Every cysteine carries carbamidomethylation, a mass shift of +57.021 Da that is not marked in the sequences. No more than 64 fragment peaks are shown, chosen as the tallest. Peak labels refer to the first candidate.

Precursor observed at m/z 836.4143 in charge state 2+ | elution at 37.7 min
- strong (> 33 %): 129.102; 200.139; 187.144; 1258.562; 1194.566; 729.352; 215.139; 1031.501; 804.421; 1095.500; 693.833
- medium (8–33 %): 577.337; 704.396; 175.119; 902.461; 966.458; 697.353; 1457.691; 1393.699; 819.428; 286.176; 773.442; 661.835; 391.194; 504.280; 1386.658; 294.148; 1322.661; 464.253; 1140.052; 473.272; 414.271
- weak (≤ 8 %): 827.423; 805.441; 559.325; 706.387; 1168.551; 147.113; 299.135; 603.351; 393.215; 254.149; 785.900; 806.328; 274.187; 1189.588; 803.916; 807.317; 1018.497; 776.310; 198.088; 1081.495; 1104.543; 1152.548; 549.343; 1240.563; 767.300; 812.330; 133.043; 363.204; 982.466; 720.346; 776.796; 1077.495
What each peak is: {"y1": 175.119, "y3": 391.194, "y4": 504.280, "y5": 603.351, "y6": 704.396, "y7": 819.428, "y8": 966.458, "y9": 1095.500, "y10": 1258.562, "y11": 1386.658, "y11 2+": 693.833, "y12": 1457.691, "y12 2+": 729.352, "y13 2+": 785.900, "b2": 215.139, "b3": 286.176, "b4": 414.271, "b5": 577.337, "b10": 1168.551, "y8-CH4SO": 902.461, "y9-CH4SO": 1031.501, "y9-H2O": 1077.495, "y10-CH4SO": 1194.566, "y10-H2O": 1240.563, "y11-CH4SO": 1322.661, "y11-CH4SO 2+": 661.835, "y12-CH4SO": 1393.699, "y12-CH4SO 2+": 697.353, "y12-H2O 2+": 720.346, "b5-H2O": 559.325, "a2": 187.144, "a5": 549.343, "precursor-CH4SO 2+": 804.421, "AK internal": 200.139, "AKY internal": 363.204}
Candidate: TIAKYEM[Oxidation]DTVLSER 0.99
Calculated mass: 1670.8185 Da; Mass error: -2.7 ppm; Bond coverage: 12 of 13; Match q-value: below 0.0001; Protein match: NTR domain-containing protein (A0A8C4F0G1); Position in protein: 227-240; Taxon: Dicentrarchus labrax; Precursor neutral mass: 1670.814 Da

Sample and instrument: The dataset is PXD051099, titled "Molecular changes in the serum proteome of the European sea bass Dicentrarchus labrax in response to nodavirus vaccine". Species of origin: Dicentrarchus labrax. The sample: material: blood serum. The proteins had been digested by trypsin. Spectrometer: Orbitrap Exploris 480.